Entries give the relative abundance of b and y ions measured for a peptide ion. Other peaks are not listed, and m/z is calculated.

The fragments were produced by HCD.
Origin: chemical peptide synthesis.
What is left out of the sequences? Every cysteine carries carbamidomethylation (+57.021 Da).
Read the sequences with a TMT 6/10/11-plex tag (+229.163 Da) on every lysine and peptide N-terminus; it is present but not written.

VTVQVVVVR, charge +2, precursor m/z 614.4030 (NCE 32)
[
175.119 [78%] y1
274.187 [4%] y2
329.239 [35%] b1
430.286 [15%] b2
472.324 [4%] y4
529.355 [13%] b3
571.393 [9%] y5
657.413 [43%] b4
699.451 [16%] y6
756.482 [66%] b5
798.520 [19%] y7
855.550 [60%] b6
899.567 [100%] y8
954.619 [47%] b7
1053.687 [29%] b8
]

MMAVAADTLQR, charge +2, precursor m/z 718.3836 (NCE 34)
[
175.119 [41%] y1
303.178 [3%] y2
361.211 [39%] b1
492.251 [28%] b2
517.309 [100%] y4
563.288 [35%] b3
632.336 [4%] y5
662.357 [32%] b4
703.373 [9%] y6
733.394 [29%] b5
774.410 [17%] y7
804.431 [11%] b6
873.479 [16%] y8
919.458 [56%] b7
944.516 [21%] y9
1020.506 [13%] b8
1075.556 [25%] y10
1133.590 [7%] b9
1261.648 [11%] b10
]

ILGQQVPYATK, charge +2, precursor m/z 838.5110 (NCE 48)
[
343.254 [100%] b1
376.276 [34%] y1
456.338 [39%] b2
477.323 [23%] y2
513.360 [39%] b3
548.361 [17%] y3
641.418 [43%] b4
711.424 [6%] y4
769.477 [29%] b5
808.477 [24%] y5
868.545 [5%] b6
]